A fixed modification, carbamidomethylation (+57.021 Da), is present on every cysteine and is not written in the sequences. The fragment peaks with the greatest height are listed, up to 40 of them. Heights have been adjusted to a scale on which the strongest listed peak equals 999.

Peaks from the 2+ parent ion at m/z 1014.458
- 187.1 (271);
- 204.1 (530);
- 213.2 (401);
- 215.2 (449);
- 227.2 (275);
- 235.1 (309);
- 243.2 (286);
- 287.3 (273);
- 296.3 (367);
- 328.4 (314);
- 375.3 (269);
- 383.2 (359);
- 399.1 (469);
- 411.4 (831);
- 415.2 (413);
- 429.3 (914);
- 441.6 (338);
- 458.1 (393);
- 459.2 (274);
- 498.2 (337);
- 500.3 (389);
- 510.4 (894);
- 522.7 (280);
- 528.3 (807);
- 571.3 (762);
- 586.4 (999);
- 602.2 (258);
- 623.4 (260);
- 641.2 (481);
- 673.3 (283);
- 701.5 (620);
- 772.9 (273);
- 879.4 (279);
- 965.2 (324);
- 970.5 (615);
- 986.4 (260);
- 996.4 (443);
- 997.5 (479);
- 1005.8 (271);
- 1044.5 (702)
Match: ELADVLMDPPMDDQPGER
P(correct): 0.99
Alternatives: -
Modifications: none | Elemental formula: C84H134N22O32S2 | Monoisotopic mass: 2026.8976 Da | Share of listed intensity explained: 39% | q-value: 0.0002 | Observed mass: 2026.901 Da
Matched peaks:
- 187.1 (271) "unassigned";
- 204.1 (530) "unassigned";
- 213.2 (401) "unassigned";
- 215.2 (449) "a2";
- 227.2 (275) "unassigned";
- 235.1 (309) "unassigned";
- 243.2 (286) "b2";
- 287.3 (273) "y2-NH3";
- 296.3 (367) "unassigned";
- 328.4 (314) "unassigned";
- 375.3 (269) "unassigned";
- 383.2 (359) "unassigned";
- 399.1 (469) "unassigned";
- 411.4 (831) "unassigned";
- 415.2 (413) "unassigned";
- 429.3 (914) "b4";
- 441.6 (338) "unassigned";
- 458.1 (393) "unassigned";
- 459.2 (274) "unassigned";
- 498.2 (337) "unassigned";
- 500.3 (389) "a5";
- 510.4 (894) "unassigned";
- 522.7 (280) "y9++";
- 528.3 (807) "b5";
- 571.3 (762) "y10++";
- 586.4 (999) "y5";
- 602.2 (258) "unassigned";
- 623.4 (260) "b6-H2O";
- 641.2 (481) "unassigned";
- 673.3 (283) "unassigned";
- 701.5 (620) "y6";
- 772.9 (273) "unassigned";
- 879.4 (279) "unassigned";
- 965.2 (324) "unassigned";
- 970.5 (615) "unassigned";
- 986.4 (260) "unassigned";
- 996.4 (443) "unassigned";
- 997.5 (479) "unassigned";
- 1005.8 (271) "precursor-H2O++";
- 1044.5 (702) "y9"

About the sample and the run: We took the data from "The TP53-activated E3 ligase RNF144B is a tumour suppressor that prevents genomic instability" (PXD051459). Taxonomy: Mus musculus. Sample details: material: oncogene-expressing (E1A, HRas G12V) mouse embryonic fibroblasts; genotype: control shRNA (Renilla); medium: DMEM with 10% FBS. Proteins were proteolysed with trypsin. Instrument: Orbitrap Eclipse; fragmentation: HCD. The fragment scans are low resolution (about ±0.5 m/z).